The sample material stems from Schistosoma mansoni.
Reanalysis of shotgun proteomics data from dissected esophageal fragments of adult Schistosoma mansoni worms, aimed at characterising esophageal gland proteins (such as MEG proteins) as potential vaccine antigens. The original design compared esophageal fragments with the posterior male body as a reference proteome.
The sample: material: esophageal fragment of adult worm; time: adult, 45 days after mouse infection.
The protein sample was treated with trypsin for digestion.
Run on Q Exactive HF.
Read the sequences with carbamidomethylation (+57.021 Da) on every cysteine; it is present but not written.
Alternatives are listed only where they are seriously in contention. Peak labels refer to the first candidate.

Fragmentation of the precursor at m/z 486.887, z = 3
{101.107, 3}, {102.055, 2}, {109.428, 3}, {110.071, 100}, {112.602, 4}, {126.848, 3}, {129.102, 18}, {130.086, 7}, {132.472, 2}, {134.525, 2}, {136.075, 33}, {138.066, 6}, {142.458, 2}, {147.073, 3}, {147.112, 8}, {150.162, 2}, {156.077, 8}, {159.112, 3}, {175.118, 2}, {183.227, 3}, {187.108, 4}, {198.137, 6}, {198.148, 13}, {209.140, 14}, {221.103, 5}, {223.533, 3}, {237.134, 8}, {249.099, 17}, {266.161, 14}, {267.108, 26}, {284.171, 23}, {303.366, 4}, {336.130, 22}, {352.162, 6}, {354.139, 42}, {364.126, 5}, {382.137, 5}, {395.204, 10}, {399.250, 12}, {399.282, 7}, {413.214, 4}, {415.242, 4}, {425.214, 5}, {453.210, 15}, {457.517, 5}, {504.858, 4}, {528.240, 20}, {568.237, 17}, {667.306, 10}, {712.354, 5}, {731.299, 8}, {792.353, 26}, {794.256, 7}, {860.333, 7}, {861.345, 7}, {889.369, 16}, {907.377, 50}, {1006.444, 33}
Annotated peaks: 147.112 -> y1 +K | 284.171 -> y2 +H | 413.214 -> y3 +E | 528.240 -> y4 +D | 792.353 -> y6 +TY | 907.377 -> y7 +D | 1006.444 -> y8 +V | 187.108 -> b2 +VS | 453.210 -> b4 +EH | 667.306 -> b6 +VD | 129.102 -> y1-H2O | 130.086 -> y1-NH3 | 266.161 -> y2-H2O | 395.204 -> y3-H2O | 889.369 -> y7-H2O | 159.112 -> a2 | 425.214 -> a4 | 209.140 -> internal-HV-CO | 237.134 -> internal-HV | 249.099 -> internal-EH-H2O | 267.108 -> internal-EH | 336.130 -> internal-SEH-H2O | 352.162 -> internal-HVD | 354.139 -> internal-SEH | 364.126 -> internal-DEH-H2O | 382.137 -> internal-DEH | 101.107 -> immonium K | 102.055 -> immonium E | 110.071 -> immonium H | 136.075 -> immonium Y
Possible peptides:
1) VSEHVDTYDEHK | 99%
Modifications: none
Molecular formula: C62H91N17O24
Share of listed intensity explained: 78%
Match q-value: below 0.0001
Organism: Schistosoma mansoni
Precursor neutral mass: 1457.639 Da
Stretches of unproven order: V1-S2, E3-H4, T7-Y8